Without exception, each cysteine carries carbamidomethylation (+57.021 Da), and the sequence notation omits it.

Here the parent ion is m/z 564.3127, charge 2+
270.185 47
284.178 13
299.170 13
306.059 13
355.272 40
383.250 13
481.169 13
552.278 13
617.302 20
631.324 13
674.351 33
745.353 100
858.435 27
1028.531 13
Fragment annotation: y7 = 617.302, y9 +AG = 745.353, y10 +I = 858.435, y12 +GL = 1028.531, b3 +VGL = 270.185
Best hit: VGLIAGSGGGSPR (confidence 90%)
PTMs: none; Chemical formula: C47H82N16O16; Monoisotopic mass: 1126.6095 Da; Share of listed intensity explained: 55%; Protein: 3-oxoacyl-[acyl-carrier-protein] synthase 1 (fabB, P0A953); Residues: 99-111; Observed mass: 1126.611 Da

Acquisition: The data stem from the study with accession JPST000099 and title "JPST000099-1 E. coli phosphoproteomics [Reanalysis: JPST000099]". The sample under study is from Escherichia coli. The sample: extract: phosphopeptide enrichment. The proteins were cleaved with trypsin. Tandem mass spectra were obtained on TripleTOF 5600.